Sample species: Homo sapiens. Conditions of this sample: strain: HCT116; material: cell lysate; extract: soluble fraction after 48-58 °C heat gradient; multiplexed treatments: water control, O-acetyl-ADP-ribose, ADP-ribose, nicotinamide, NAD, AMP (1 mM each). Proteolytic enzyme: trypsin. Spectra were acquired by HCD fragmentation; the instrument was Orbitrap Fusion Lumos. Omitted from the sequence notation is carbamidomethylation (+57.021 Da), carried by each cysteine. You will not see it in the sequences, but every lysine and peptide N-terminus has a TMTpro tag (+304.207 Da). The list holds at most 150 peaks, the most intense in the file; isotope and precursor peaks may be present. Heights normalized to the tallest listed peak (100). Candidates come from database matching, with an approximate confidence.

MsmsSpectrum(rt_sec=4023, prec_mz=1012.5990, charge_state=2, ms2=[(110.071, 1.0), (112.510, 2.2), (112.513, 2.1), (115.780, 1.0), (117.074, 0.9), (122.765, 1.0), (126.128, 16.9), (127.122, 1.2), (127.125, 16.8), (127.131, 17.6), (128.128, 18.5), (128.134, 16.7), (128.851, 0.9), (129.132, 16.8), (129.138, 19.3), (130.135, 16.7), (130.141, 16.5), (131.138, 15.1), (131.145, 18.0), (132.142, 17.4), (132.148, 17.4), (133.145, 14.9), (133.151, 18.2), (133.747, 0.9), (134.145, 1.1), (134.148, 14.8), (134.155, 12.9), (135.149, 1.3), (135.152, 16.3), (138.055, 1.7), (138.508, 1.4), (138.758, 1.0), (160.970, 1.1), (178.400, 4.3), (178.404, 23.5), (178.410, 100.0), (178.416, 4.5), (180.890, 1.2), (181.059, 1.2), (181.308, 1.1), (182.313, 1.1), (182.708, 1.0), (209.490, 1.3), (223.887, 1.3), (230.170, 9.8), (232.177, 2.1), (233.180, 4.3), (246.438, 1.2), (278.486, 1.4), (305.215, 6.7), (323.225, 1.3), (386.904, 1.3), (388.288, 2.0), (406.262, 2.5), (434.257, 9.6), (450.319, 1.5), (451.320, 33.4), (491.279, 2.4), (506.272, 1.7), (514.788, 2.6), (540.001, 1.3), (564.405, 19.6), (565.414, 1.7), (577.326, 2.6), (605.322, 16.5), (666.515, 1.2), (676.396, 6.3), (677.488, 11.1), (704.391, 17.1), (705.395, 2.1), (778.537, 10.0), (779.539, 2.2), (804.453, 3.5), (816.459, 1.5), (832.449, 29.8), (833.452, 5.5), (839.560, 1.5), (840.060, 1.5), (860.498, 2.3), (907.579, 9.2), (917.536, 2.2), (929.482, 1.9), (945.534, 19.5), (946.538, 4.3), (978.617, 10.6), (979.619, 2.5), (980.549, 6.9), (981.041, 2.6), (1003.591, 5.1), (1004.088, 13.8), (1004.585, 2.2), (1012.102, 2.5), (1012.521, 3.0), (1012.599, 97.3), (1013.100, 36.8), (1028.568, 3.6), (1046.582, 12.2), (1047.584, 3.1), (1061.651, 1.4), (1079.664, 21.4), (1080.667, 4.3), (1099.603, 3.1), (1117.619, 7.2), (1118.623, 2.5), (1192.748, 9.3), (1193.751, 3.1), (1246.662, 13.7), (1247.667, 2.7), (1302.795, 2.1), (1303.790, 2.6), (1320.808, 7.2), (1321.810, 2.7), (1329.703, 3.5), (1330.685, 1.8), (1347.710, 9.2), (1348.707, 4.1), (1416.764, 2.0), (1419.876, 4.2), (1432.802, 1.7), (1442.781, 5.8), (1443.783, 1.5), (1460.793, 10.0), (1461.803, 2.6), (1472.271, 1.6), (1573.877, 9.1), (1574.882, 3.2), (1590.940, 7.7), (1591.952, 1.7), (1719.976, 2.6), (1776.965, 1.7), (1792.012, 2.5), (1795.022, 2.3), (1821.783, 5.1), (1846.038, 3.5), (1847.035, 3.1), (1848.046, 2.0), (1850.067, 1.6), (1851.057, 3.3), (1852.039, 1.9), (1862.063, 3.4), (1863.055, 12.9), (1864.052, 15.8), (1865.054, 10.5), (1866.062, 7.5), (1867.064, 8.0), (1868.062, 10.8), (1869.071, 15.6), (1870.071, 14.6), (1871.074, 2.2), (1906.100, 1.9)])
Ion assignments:
precursor++	1012.599
precursor++ M+1	1013.100
y1	451.320
b5	832.449
y7	1079.664
y2	564.405
b6	945.534
reporter	129.138
reporter	128.128
reporter	133.151
reporter	131.145
reporter	127.131
reporter	132.142
reporter	132.148
b4	704.391
reporter	126.128
reporter	127.125
reporter	129.132
reporter	130.135
reporter	128.134
b3	605.322
reporter	130.141
reporter	135.152
reporter	131.138
reporter	133.145
reporter	134.148
precursor-NH3++	1004.088
b9	1246.662
reporter	134.155
b7	1046.582
y3	677.488
y6	978.617
y4	778.537
b11	1460.793
b1	434.257
y8	1192.748
b10	1347.710
y5	907.579
b12	1573.877
y12	1590.940
b8	1117.619
y9	1320.808
intact tag	305.215
a4	676.396
b11-H2O	1442.781
b5 M+1	833.452
precursor-H2O++	1003.591
y7 M+1	1080.667
b6 M+1	946.538
y10	1419.876
b10 M+1	1348.707
b7-H2O	1028.568
b10-H2O	1329.703
a5	804.453
b12 M+1	1574.882
b7 M+1	1047.584
y8 M+1	1193.751
b8-H2O	1099.603
b9 M+1	1247.667
y9 M+1	1321.810
b11 M+1	1461.803
y9-NH3	1303.790
a3	577.326
b8 M+1	1118.623
a1	406.262
y6 M+1	979.619
b2	491.279
y4 M+1	779.539
a6	917.536
precursor-NH3++ M+1	1004.585
b4 M+1	705.395
y9-H2O	1302.795
b10-NH3	1330.685
y12 M+1	1591.952
a11	1432.802
b11-H2O M+1	1443.783
y7-H2O	1061.651
reporter	135.149
reporter	127.122
reporter	134.145
Possible identities:
1) EGNVQITAETLLK (99%)
Chemical formula: C77[13C]14H156N18[15N]4O28
Matched intensity: 71%
Bonds covered: 12 of 12
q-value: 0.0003
Protein: Protein PRR14L (PRR14L, Q5THK1)
Position in protein: 183-195
Organism: Homo sapiens
Observed mass: 2023.183 Da
Order not fixed by the main ion series: none